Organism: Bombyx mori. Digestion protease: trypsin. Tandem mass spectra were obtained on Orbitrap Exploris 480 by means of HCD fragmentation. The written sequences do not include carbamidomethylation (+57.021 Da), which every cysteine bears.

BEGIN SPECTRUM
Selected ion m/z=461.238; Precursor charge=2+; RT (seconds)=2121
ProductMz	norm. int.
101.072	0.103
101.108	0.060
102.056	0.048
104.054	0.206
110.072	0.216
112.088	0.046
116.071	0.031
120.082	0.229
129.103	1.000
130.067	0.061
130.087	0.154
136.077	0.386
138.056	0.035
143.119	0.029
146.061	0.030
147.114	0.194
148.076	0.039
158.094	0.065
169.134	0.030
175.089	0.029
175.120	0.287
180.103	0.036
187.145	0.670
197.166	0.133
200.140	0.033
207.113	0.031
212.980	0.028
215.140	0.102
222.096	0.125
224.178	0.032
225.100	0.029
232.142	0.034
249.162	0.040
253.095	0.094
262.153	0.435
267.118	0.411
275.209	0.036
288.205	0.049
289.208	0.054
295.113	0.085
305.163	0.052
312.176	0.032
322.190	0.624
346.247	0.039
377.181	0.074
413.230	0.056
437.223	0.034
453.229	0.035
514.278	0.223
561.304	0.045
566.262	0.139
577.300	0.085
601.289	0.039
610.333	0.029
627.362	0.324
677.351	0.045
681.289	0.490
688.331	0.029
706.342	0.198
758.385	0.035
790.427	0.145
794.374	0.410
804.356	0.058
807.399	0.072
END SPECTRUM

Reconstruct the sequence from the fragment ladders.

The precursor has m/z 461.238 and charge 2+, which gives a neutral mass of 920.461 Da.

The y series goes from the C-terminus, and its starting value is water plus a proton (19.018):
y1 175.120: +156.102 = R
y3 413.230: +238.110 = a gap that could be H + T
y4 514.278: +101.048 = T
y5 627.362: +113.084 = L/I
y6 790.427: +163.065 = Y
Interval from the last y ion to the full peptide (MH+): 131.04 = M

Result: MYLT[238.110 Da]R, incomplete where a mass is shown. Leu and Ile weigh the same, so both are written L.

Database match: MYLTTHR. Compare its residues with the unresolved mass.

238.110: TH, 238.107 by calculation
Whole peptide: calculated 920.454 Da, measured 920.461.

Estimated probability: 99%
Labelled peaks:
| m/z | ion |
|---|---|
| 175.120 | y1 |
| 413.230 | y3 |
| 514.278 | y4 |
| 627.362 | y5 |
| 790.427 | y6 |
| 295.113 | b2 |
| 158.094 | y1-NH3 |
| 610.333 | y5-NH3 |
| 267.118 | a2 |
| 104.054 | immonium M |
| 110.072 | immonium H |
| 112.088 | immonium R-NH3 |
| 136.077 | immonium Y |